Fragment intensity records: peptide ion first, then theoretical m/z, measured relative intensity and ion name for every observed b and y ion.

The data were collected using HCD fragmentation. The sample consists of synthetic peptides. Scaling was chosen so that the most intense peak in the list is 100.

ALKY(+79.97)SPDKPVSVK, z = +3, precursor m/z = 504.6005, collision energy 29
	147.113|20.0 (y1)
	185.128|10.0 (b2)
	246.181|4.0 (y2)
	265.171|9.0 (y5^2)
	329.218|8.0 (y6^2)
	333.213|8.0 (y3)
	432.282|3.0 (y4)
	435.258|7.0 (y8^2)
	478.774|2.0 (y9^2)
	492.234|6.0 (b8^2)
	529.334|41.0 (y5)
	556.253|5.0 (b4)
	590.294|3.0 (b10^2)
	600.289|34.0 (y10^2)
	633.810|7.0 (b11^2)
	643.285|11.0 (b5)
	657.429|7.0 (y6)
	664.336|100.0 (y11^2)
	683.344|5.0 (b12^2)
	720.879|9.0 (y12^2)
	772.456|2.0 (y7)
	855.365|18.0 (b7)
	869.509|4.0 (y8)
	956.541|4.0 (y9)
	983.460|5.0 (b8)
	1199.571|3.0 (y10)

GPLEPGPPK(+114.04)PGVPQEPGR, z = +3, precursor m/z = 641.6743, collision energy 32
	155.081|41.0 (b2)
	175.119|8.0 (y1)
	268.166|24.0 (b3)
	329.193|26.0 (y3)
	342.177|26.0 (y6^2)
	397.208|23.0 (b4)
	458.236|8.0 (y4)
	468.749|3.0 (y9^2)
	494.261|10.0 (b5)
	551.282|4.0 (b6)
	586.294|11.0 (y5)
	589.817|3.0 (y10^2)
	638.344|8.0 (y11^2)
	648.335|5.0 (b7)
	683.347|100.0 (y6)
	686.870|76.0 (y12^2)
	715.381|7.0 (y13^2)
	745.388|3.0 (b8)
	763.907|47.0 (y14^2)
	782.416|4.0 (y7)
	839.437|8.0 (y8)
	936.490|75.0 (y9)
	987.526|6.0 (b9)
	1178.628|3.0 (y10)
	1240.668|5.0 (b12)
	1275.680|11.0 (y11)

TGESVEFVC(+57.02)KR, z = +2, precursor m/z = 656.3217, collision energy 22
	159.076|7.0 (b2)
	175.119|20.0 (y1)
	288.119|22.0 (b3)
	303.214|5.0 (y2)
	375.151|17.0 (b4)
	463.245|29.0 (y3)
	474.219|18.0 (b5)
	512.766|74.0 (y8^2)
	562.313|24.0 (y4)
	577.287|39.0 (y9^2)
	603.262|14.0 (b6)
	605.798|22.0 (y10^2)
	709.381|61.0 (y5)
	838.424|100.0 (y6)
	849.399|5.0 (b8)
	937.492|28.0 (y7)
	1024.524|34.0 (y8)

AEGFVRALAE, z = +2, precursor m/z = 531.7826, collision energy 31
	148.060|21.0 (y1)
	201.087|32.0 (b2)
	219.098|17.0 (y2)
	258.108|11.0 (b3)
	366.195|3.0 (b7^2)
	559.320|10.0 (y5)
	658.388|23.0 (y6)
	660.346|4.0 (b6)
	731.383|7.0 (b7)
	805.457|9.0 (y7)
	844.468|21.0 (b8)
	862.478|100.0 (y8)
	915.505|9.0 (b9)
	991.521|3.0 (y9)

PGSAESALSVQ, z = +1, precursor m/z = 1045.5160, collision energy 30
	147.076|14.0 (y1)
	155.081|6.0 (b2)
	242.114|28.0 (b3)
	246.145|7.0 (y2)
	313.151|36.0 (b4)
	333.177|5.0 (y3)
	442.193|100.0 (b5)
	446.261|6.0 (y4)
	529.225|43.0 (b6)
	600.262|88.0 (b7)
	713.346|80.0 (b8)
	800.378|45.0 (b9)
	899.447|10.0 (b10)

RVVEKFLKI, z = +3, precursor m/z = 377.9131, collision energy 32
	132.102|38.0 (y1)
	256.177|70.0 (b2)
	260.197|88.0 (y2)
	260.678|4.0 (y4^2)
	306.695|2.0 (b5^2)
	324.726|2.0 (y5^2)
	355.245|98.0 (b3)
	373.281|21.0 (y3)
	380.229|34.0 (b6^2)
	436.771|19.0 (b7^2)
	484.288|100.0 (b4)
	500.819|12.0 (b8^2)
	520.349|19.0 (y4)
	612.383|73.0 (b5)
	648.444|6.0 (y5)
	759.451|30.0 (b6)
	872.535|19.0 (b7)

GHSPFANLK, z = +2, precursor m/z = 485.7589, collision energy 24
	147.113|7.0 (y1)
	195.088|100.0 (b2)
	260.197|4.0 (y2)
	282.120|56.0 (b3)
	345.203|1.0 (y6^2)
	356.164|1.0 (b7^2)
	374.240|4.0 (y3)
	445.277|4.0 (y4)
	457.248|7.0 (y8^2)
	592.345|3.0 (y5)
	597.278|1.0 (b6)
	689.398|96.0 (y6)
	711.321|5.0 (b7)
	776.430|87.0 (y7)
	824.405|4.0 (b8)

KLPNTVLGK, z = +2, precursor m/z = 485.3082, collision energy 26
	147.113|4.0 (y1)
	204.134|5.0 (y2)
	242.186|14.0 (b2)
	317.218|3.0 (y3)
	364.719|14.0 (y7^2)
	421.261|4.0 (y8^2)
	517.334|2.0 (y5)
	631.377|2.0 (y6)
	653.398|2.0 (b6)
	728.430|100.0 (y7)
	766.482|3.0 (b7)
	823.504|2.0 (b8)
	841.514|16.0 (y8)

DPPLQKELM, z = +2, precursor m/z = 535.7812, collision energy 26
	150.058|38.0 (y1)
	213.087|45.0 (b2)
	263.142|14.0 (y2)
	310.140|11.0 (b3)
	404.714|13.0 (b7^2)
	423.224|8.0 (b4)
	429.741|58.0 (y7^2)
	461.256|19.0 (b8^2)
	478.268|48.0 (y8^2)
	520.280|10.0 (y4)
	551.282|6.0 (b5)
	648.339|14.0 (y5)
	679.377|3.0 (b6)
	761.423|10.0 (y6)
	808.420|21.0 (b7)
	858.475|100.0 (y7)
	921.504|23.0 (b8)